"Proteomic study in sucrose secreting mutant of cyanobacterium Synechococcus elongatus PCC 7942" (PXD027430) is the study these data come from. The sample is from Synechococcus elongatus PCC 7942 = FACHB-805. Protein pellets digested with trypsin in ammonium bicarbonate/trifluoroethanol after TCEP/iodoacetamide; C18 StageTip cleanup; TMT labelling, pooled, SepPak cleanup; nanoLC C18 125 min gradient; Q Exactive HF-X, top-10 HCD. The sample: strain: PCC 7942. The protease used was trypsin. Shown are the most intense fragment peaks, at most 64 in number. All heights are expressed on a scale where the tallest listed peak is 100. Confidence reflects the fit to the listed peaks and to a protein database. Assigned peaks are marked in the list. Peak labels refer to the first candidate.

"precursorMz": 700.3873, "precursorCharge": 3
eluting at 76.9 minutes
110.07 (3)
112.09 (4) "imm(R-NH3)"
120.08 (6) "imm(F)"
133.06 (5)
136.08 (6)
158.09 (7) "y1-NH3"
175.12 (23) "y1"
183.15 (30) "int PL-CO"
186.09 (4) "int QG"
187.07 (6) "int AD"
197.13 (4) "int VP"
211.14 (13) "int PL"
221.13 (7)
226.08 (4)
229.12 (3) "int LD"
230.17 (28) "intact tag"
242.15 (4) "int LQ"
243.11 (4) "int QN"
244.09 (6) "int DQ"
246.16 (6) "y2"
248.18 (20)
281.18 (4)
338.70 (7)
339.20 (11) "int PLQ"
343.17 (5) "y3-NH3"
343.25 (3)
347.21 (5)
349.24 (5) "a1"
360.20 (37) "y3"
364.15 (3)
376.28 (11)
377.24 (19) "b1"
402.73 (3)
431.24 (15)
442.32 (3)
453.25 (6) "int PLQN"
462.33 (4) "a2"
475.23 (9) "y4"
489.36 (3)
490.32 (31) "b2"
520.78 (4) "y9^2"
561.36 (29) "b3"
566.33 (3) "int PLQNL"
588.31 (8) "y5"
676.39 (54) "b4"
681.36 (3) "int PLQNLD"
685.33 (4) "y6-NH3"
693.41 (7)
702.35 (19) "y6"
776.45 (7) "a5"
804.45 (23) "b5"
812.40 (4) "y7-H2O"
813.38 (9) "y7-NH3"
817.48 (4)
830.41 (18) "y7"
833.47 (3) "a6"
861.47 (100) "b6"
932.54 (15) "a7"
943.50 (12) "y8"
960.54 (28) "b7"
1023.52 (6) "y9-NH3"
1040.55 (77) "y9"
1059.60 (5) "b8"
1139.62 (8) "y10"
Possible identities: {"(tmt)-FLADQGVVPLQNLDNAR": "very strong, 99%"}
Mods: a TMT 6/10/11-plex tag on the N-terminus
Elemental formula: C90[13C]4H152N25[15N]O28
Calculated mass: 2098.1374 Da
Precursor mass error: +1.3 ppm
Matched intensity: 86%
Cleavages seen: 16 of 16
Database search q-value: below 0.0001
From protein: Secretion protein HlyD (Synpcc7942_2368, Q31KM1)
Position in protein: 135-151
Observed mass: 2098.140 Da
Order not fixed by the main ion series: none